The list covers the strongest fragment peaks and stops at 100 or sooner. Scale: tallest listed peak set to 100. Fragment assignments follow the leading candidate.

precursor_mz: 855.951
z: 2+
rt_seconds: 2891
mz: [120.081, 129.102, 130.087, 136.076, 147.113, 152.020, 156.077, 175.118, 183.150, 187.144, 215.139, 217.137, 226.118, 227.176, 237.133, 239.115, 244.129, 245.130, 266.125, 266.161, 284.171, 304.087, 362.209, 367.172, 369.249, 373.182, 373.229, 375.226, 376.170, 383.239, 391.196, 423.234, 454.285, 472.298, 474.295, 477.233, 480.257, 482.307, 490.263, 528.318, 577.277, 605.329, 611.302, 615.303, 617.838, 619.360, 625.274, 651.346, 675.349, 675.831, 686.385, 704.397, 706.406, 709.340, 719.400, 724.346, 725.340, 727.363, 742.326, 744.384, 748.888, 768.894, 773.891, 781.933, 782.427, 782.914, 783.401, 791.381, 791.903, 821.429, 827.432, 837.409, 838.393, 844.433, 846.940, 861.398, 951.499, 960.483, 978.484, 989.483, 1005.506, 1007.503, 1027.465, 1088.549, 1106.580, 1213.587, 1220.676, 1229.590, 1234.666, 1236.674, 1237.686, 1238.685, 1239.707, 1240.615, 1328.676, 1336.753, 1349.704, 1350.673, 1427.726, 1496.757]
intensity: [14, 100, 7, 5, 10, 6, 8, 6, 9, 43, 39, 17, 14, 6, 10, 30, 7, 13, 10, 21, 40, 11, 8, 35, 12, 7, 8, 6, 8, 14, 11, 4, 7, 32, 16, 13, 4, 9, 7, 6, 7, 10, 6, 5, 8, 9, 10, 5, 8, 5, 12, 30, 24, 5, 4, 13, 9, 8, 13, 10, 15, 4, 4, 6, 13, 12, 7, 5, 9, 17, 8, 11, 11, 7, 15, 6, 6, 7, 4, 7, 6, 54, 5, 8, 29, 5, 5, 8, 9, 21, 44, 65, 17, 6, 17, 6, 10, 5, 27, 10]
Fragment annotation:
129.102 y1-H2O
1007.503 y8
187.144 a2
284.171 y2
215.139 b2
704.397 b6
1106.580 y9
1427.726 b12
706.406 y6
266.161 y2-H2O
821.429 y7
1328.676 b11
748.888 y12++
846.940 precursor-H2O++
383.239 y3
120.081 imm F
477.233 b4
686.385 b6-H2O
391.196 int. FDK
1496.757 y12
237.133 int. HV
147.113 y1
1349.704 y11
605.329 b5
619.360 y5
482.307 y4
1234.666 y10
675.349 y11++
1088.549 y9-H2O
362.209 b3
617.838 y10++
1229.590 b10
244.129 int. DK
989.483 y8-H2O
130.087 y1-NH3
490.263 int. FDKV
1005.506 b8
615.303 b10++
423.234 int. SHVV
773.891 b13-H2O++
Peptide: TLFDKVWDSHVVHK
How sure: 0.99
Other contenders: none
PTMs: none; Intensity explained: 51%; Backbone bonds with an ion: 12 of 13; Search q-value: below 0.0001

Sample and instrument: The sample analysed here came from Maribacter sp. MAR_2009_72. Experimental condition: strain: MAR_2009_72 (DSM 29384); material: cells; medium: HaHa_100V with 0.3 g/L casamino acids; treatment: galactose; dose: 2 g/L; time: harvest at OD600 0.25. Proteolysis: trypsin. MS/MS on Q Exactive HF, fragmentation by HCD.